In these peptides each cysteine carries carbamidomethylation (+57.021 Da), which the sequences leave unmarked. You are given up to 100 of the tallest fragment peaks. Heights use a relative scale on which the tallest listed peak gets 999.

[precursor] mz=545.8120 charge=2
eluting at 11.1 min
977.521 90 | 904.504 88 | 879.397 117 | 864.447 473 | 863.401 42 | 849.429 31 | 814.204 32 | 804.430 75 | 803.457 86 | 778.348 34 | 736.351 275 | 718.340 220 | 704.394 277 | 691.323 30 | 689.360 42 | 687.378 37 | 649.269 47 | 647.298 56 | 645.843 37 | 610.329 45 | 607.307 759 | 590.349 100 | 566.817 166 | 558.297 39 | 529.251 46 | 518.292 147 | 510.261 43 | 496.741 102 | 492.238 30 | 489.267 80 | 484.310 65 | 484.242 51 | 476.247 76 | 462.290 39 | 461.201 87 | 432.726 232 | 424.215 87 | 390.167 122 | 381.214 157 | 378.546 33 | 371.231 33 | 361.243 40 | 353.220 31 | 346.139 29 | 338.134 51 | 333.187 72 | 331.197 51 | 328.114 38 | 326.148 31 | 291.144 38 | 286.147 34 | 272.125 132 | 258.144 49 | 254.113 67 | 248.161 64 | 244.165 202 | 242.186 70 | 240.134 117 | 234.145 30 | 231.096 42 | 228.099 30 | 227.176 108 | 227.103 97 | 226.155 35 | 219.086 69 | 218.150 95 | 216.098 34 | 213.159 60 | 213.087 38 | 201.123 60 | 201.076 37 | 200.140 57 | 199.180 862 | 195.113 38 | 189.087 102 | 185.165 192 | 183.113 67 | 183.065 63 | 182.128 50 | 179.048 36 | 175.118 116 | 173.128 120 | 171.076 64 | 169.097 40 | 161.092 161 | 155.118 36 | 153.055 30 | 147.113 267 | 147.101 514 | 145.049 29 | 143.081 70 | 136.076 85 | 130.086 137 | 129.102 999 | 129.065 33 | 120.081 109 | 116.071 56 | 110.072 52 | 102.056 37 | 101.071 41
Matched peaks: 147.113: y1 +K, 218.150: y2 +A, 381.214: y3 +Y, 510.261: y4 +E, 607.307: y5 +P, 736.351: y6 +E, 864.447: y7 +K, 432.726: y7^2+, 977.521: y8 +I, 489.267: y8^2+, 227.176: b2 +II, 484.310: b4 +KE, 129.102: y1-H2O, 130.086: y1-NH3, 200.140: y2-H2O, 201.123: y2-NH3, 718.340: y6-H2O, 424.215: y7-NH3^2+, 234.145: b4-NH3^2+, 199.180: a2, 353.220: internal-IKE-H2O, 371.231: internal-IKE, 390.167: internal-PEY, 461.201: internal-PEYA, 484.242: internal-KEPE, 102.056: E immonium, 136.076: Y immonium
Top candidate: IIKEPEYAK (very high, 99%)
Error: +2.2 ppm
Share of listed intensity explained: 51%
Protein: Fungal lipase-type domain-containing protein (CHLRE_09g390615v5, A0A2K3DE56)
Protein's organism: Chlamydomonas reinhardtii
Measured neutral mass: 1089.609 Da
Order not fixed by the main ion series: none

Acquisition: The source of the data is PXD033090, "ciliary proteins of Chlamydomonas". The biological source of the sample is Chlamydomonas reinhardtii. Experimental condition: strain: 21gr (CC-1690, mt+); genotype: wild type; material: cilia. Protein cleavage by trypsin. Setup: Q Exactive HF, HCD.